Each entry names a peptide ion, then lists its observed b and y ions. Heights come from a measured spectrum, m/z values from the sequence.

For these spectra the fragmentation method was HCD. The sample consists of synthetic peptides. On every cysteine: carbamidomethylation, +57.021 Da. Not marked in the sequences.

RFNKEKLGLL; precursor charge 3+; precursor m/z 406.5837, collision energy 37
132.102 | 1.000 "y1"
245.186 | 0.070 "y2"
304.177 | 0.200 "b2"
338.182 | 0.090 "b5^2"
402.230 | 0.180 "b6^2"
418.220 | 0.280 "b3"
458.772 | 0.050 "b7^2"
487.283 | 0.160 "b8^2"
543.386 | 0.040 "y5"
543.825 | 0.090 "b9^2"
546.315 | 0.240 "b4"
672.429 | 0.030 "y6"
675.357 | 0.240 "b5"
803.452 | 0.140 "b6"
916.536 | 0.070 "b7"
973.558 | 0.070 "b8"

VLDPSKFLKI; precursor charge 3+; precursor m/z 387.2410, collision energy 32
132.102 | 0.210 "y1"
213.160 | 0.140 "b2"
260.197 | 0.440 "y2"
328.187 | 0.070 "b3"
373.281 | 0.090 "y3"
416.768 | 1.000 "y7^2"
474.282 | 0.110 "y8^2"
520.349 | 0.190 "y4"
648.444 | 0.160 "y5"
735.476 | 0.420 "y6"
832.529 | 0.420 "y7"
947.556 | 0.100 "y8"

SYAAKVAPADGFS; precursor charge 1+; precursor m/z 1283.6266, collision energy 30
251.103 | 0.160 "b2"
322.140 | 0.710 "b3"
393.177 | 0.460 "b4"
425.167 | 0.030 "y4"
521.272 | 0.220 "b5"
593.257 | 0.500 "y6"
620.340 | 0.850 "b6"
664.294 | 0.340 "y7"
691.377 | 1.000 "b7"
763.362 | 0.020 "y8"
788.430 | 0.040 "b8"
859.467 | 0.050 "b9"
891.457 | 0.110 "y9"
962.494 | 0.050 "y10"
974.494 | 0.110 "b10"
1033.531 | 0.040 "y11"
1178.584 | 0.080 "b12"

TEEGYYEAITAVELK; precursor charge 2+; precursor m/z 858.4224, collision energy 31
147.113 | 0.100 "y1"
231.098 | 1.000 "b2"
260.197 | 0.220 "y2"
360.140 | 0.170 "b3"
389.239 | 0.240 "y3"
417.162 | 0.190 "b4"
488.308 | 0.240 "y4"
559.345 | 0.250 "y5"
580.225 | 0.070 "b5"
660.393 | 0.570 "y6"
743.288 | 0.030 "b6"
773.477 | 0.310 "y7"
844.514 | 0.570 "y8"
872.331 | 0.020 "b7"
943.368 | 0.020 "b8"
973.556 | 0.640 "y9"
1136.620 | 0.870 "y10"
1299.683 | 0.160 "y11"
1356.705 | 0.340 "y12"
1485.747 | 0.230 "y13"

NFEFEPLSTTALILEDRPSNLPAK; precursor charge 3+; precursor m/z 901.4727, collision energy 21
262.119 | 0.410 "b2"
315.203 | 0.010 "y3"
391.161 | 0.330 "b3"
538.230 | 0.130 "b4"
667.272 | 0.200 "b5"
819.465 | 0.010 "y15^2"
869.989 | 0.040 "y16^2"
882.516 | 0.030 "y8"
913.505 | 0.050 "y17^2"
970.047 | 0.020 "y18^2"
1018.573 | 1.000 "y19^2"
1083.094 | 0.320 "y20^2"
1156.628 | 0.430 "y21^2"
1221.150 | 0.350 "y22^2"

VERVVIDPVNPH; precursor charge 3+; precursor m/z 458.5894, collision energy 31
156.077 | 0.620 "y1"
229.118 | 0.150 "b2"
242.648 | 0.050 "b4^2"
253.130 | 0.670 "y2"
282.150 | 0.670 "y5^2"
292.182 | 0.090 "b5^2"
339.664 | 0.060 "y6^2"
367.172 | 0.200 "y3"
385.219 | 0.110 "b3"
406.237 | 0.050 "b7^2"
466.241 | 0.190 "y4"
484.288 | 0.240 "b4"
563.294 | 0.620 "y5"
573.325 | 0.020 "y10^2"
583.356 | 1.000 "b5"
637.846 | 0.020 "y11^2"
678.321 | 0.120 "y6"
696.440 | 0.170 "b6"
791.405 | 0.020 "y7"
811.467 | 0.380 "b7"
908.520 | 0.020 "b8"

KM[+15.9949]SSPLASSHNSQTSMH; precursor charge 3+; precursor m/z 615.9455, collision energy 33
156.077 | 1.000 "y1"
274.131 | 0.030 "b5^2"
276.138 | 0.050 "b2"
287.117 | 0.130 "y2"
363.170 | 0.020 "b3"
366.191 | 0.010 "b7^2"
374.149 | 0.070 "y3"
450.202 | 0.060 "b4"
471.198 | 0.110 "y8^2"
475.197 | 0.070 "y4"
514.714 | 0.040 "y9^2"
521.753 | 0.040 "b10^2"
558.230 | 0.040 "y10^2"
578.774 | 0.050 "b11^2"
593.749 | 0.070 "y11^2"
603.255 | 0.030 "y5"
622.290 | 0.030 "b12^2"
650.291 | 0.020 "y12^2"
660.339 | 0.060 "b6"
686.320 | 0.030 "b13^2"
690.288 | 0.150 "y6"
698.817 | 0.180 "y13^2"
731.376 | 0.060 "b7"
736.844 | 0.020 "b14^2"
742.333 | 0.060 "y14^2"
780.360 | 0.040 "b15^2"
785.849 | 0.110 "y15^2"
804.331 | 0.170 "y7"
818.408 | 0.030 "b8"
845.880 | 0.040 "b16^2"
859.367 | 0.060 "y16^2"
905.440 | 0.040 "b9"
941.389 | 0.050 "y8"
1028.421 | 0.030 "y9"
1115.453 | 0.060 "y10"
1186.491 | 0.030 "y11"
1396.627 | 0.010 "y13"

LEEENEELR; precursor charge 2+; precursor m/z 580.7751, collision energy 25
175.119 | 0.090 "y1"
243.134 | 0.690 "b2"
288.203 | 0.110 "y2"
372.177 | 0.100 "b3"
417.246 | 0.110 "y3"
459.712 | 0.050 "y7^2"
501.219 | 0.040 "b4"
524.233 | 0.050 "y8^2"
546.288 | 0.090 "y4"
615.262 | 0.010 "b5"
660.331 | 0.210 "y5"
744.305 | 0.010 "b6"
789.374 | 0.240 "y6"
873.347 | 0.010 "b7"
918.416 | 1.000 "y7"
1047.459 | 0.190 "y8"

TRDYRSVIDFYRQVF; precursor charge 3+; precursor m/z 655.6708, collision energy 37
166.086 | 0.430 "y1"
258.156 | 0.080 "b2"
265.155 | 0.070 "y2"
346.677 | 0.190 "b5^2"
373.183 | 0.560 "b3"
390.193 | 0.060 "b6^2"
439.728 | 0.050 "b7^2"
496.270 | 0.060 "b8^2"
536.246 | 0.050 "b4"
549.314 | 0.050 "y4"
553.783 | 1.000 "b9^2"
627.317 | 0.250 "b10^2"
708.849 | 0.110 "b11^2"
712.378 | 0.220 "y5"
786.900 | 0.070 "b12^2"
796.915 | 0.650 "y12^2"
854.428 | 0.150 "y13^2"
859.446 | 0.580 "y6"
974.473 | 0.350 "y7"
1087.557 | 0.160 "y8"
1186.625 | 0.070 "y9"
1273.658 | 0.070 "y10"

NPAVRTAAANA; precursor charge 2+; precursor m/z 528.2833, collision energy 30
204.098 | 0.690 "y2"
212.103 | 0.540 "b2"
275.135 | 0.150 "y3"
283.140 | 0.350 "b3"
355.701 | 0.110 "b7^2"
382.208 | 0.110 "b4"
391.219 | 0.340 "b8^2"
426.738 | 0.480 "b9^2"
471.262 | 0.280 "y10^2"
483.759 | 0.180 "b10^2"
674.358 | 0.340 "y7"
710.394 | 0.270 "b7"
773.426 | 0.400 "y8"
781.432 | 0.420 "b8"
844.464 | 0.360 "y9"
852.469 | 1.000 "b9"